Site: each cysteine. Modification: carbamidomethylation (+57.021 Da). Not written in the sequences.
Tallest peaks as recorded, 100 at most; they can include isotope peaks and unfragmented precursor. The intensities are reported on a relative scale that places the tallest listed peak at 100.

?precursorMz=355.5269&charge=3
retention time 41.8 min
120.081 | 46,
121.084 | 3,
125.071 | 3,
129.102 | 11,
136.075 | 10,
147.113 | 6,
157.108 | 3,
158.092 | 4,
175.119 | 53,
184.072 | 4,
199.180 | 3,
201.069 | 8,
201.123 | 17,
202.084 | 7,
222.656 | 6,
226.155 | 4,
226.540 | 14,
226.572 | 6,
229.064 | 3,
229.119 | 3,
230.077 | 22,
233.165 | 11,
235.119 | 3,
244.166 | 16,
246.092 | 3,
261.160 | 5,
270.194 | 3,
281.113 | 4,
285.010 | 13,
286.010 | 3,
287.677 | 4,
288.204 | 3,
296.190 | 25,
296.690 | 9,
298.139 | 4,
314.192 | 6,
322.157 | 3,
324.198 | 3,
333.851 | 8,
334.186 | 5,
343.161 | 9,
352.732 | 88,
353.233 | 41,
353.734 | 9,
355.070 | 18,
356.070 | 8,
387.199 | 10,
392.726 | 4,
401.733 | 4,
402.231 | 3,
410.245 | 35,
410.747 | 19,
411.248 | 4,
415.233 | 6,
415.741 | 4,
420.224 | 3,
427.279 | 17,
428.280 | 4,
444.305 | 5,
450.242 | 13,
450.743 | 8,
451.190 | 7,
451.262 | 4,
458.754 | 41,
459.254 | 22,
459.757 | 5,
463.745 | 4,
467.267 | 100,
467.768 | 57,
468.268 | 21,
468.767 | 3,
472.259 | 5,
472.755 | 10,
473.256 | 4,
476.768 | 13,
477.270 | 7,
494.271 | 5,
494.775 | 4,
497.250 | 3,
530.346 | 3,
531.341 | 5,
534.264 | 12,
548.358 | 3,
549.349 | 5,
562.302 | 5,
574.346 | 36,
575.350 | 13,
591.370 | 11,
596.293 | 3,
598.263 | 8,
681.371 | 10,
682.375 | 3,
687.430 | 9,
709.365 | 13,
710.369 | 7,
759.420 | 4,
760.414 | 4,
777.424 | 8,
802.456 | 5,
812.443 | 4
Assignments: 175.119 [y1+], 444.305 [y3+], 222.656 [y3++], 591.370 [y4+], 296.190 [y4++], 352.732 [y5++], 410.245 [y6++], 467.267 [y7++], 246.092 [b2+], 157.108 [y1-H2O+], 158.092 [y1-NH3+], 314.192 [y2-NH3+], 427.279 [y3-NH3+], 574.346 [y4-NH3+], 287.677 [y4-NH3++], 687.430 [y5-NH3+], 802.456 [y6-NH3+], 401.733 [y6-NH3++], 458.754 [y7-NH3++], 229.064 [b2-NH3+], 201.123 [int DI-CO], 202.084 [int ND-CO], 229.119 [int DI], 230.077 [int ND], 233.165 [int IF-CO], 261.160 [int IF], 270.194 [int LR], 343.161 [int NDI], 530.346 [int IFLR], 120.081 [imm(F)], 121.084 [imm(F) isotope], 296.690 [y4++ isotope], 353.233 [y5++ isotope], 353.734 [y5++ 2nd isotope], 402.231 [y6-NH3++ isotope], 410.747 [y6++ isotope], 411.248 [y6++ 2nd isotope], 428.280 [y3-NH3+ isotope], 459.254 [y7-NH3++ isotope], 459.757 [y7-NH3++ 2nd isotope], 467.768 [y7++ isotope], 468.268 [y7++ 2nd isotope], 468.767 [y7++ 3rd isotope], 575.350 [y4-NH3+ isotope]
Peptide: MNDIFLRR
ID confidence: 0.99
Precursor mass error: -0.8 ppm | Intensity explained: 68% | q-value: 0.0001 | Source protein: tRNA pseudouridine synthase A (truA, H9UAR9) | Residues: 120-127 | Neutral mass: 1063.559 Da

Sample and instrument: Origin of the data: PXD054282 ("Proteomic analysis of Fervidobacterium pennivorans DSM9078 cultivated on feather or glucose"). organism=Fervidobacterium pennivorans DSM 9078. The digesting enzyme was trypsin. MS/MS acquired on Orbitrap Exploris 480.